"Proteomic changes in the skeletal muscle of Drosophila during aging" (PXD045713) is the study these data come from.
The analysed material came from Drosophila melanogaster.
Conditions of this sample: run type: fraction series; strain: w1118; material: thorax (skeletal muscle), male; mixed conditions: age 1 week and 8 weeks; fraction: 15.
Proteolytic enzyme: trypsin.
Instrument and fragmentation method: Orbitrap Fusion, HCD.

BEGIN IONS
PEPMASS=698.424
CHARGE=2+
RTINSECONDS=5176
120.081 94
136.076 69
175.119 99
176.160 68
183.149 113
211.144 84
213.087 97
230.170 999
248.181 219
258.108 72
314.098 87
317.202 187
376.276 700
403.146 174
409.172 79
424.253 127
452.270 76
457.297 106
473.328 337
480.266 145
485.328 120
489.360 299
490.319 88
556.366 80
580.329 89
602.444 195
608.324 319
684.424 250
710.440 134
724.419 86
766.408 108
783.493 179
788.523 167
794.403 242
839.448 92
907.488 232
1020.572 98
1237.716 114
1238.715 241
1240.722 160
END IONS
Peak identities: y1 at 376.276, y2 at 489.360, y3 at 602.444, y4 at 788.523, b1 at 317.202, b2 at 480.266, b3 at 608.324, b4 at 794.403, b5 at 907.488, b6 at 1020.572, a2 at 452.270, a3 at 580.329, a4 at 766.408, Y immonium at 136.076, intact tag at 230.170
Likeliest peptide: (tmt)-SYQWLLK(tmt) (0.99)
Modified residues: a TMT 6/10/11-plex tag on the N-terminus and a TMT 6/10/11-plex tag on K7
Elemental formula: C62[13C]8H108N12[15N]2O15
Calculated mass: 1394.8328 Da
Matched intensity: 54%
Backbone bonds with an ion: 6 of 6
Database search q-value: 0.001
Observed mass: 1394.833 Da
Residues whose order the peaks leave open: none